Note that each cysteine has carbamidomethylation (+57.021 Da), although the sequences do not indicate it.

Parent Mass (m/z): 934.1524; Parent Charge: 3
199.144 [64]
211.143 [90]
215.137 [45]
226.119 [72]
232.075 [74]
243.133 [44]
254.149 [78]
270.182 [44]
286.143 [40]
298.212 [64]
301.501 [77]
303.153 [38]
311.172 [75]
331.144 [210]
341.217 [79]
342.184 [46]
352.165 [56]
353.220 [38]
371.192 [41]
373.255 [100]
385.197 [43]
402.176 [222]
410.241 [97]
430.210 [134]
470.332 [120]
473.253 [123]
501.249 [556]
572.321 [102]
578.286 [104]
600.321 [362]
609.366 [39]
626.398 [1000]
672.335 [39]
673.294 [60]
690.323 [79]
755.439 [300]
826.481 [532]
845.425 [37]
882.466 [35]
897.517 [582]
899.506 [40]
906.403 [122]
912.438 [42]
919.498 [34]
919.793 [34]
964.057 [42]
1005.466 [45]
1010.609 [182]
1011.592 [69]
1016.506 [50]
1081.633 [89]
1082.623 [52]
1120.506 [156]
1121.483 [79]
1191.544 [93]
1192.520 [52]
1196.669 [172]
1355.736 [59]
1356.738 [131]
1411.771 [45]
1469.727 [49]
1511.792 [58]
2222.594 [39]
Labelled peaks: 373.255 -> y3 +VVR; 626.398 -> y6 +PGV; 755.439 -> y7 +E; 826.481 -> y8 +A; 897.517 -> y9 +A; 1010.609 -> y10 +L; 1081.633 -> y11 +A; 1196.669 -> y12 +D; 1511.792 -> y15 +TDV; 270.182 -> b3 +VAV; 430.210 -> b4 +C; 501.249 -> b5 +A; 600.321 -> b6 +V; 609.366 -> y6-NH3; 473.253 -> a5; 572.321 -> a6; 199.144 -> VV internal; 211.143 -> PL internal; 232.075 -> CA internal; 254.149 -> PGV internal; 298.212 -> VVV internal; 331.144 -> AVC internal; 342.184 -> PLM internal; 353.220 -> PGVV internal; 371.192 -> DALA internal; 690.323 -> PLMSNF internal
ID: VAVCAVPLMSNFTDVDALAAEPGVVVR [0.99]
Monoisotopic mass: 2799.4299 Da; Explained intensity: 67%; Backbone bonds with an ion: 13 of 26; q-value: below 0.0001; Protein's organism: Streptomyces peucetius; Measured neutral mass: 2799.435 Da; Order not shown by the fragments: V1-V3, P7-F12, T13-V15, P22-V24, V25-R27

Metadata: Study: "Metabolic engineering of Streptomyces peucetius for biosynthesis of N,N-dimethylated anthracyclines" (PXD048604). Material from Streptomyces peucetius subsp. caesius was analysed. Digest: trypsin. Instrument: Q Exactive HF (fragmentation by HCD).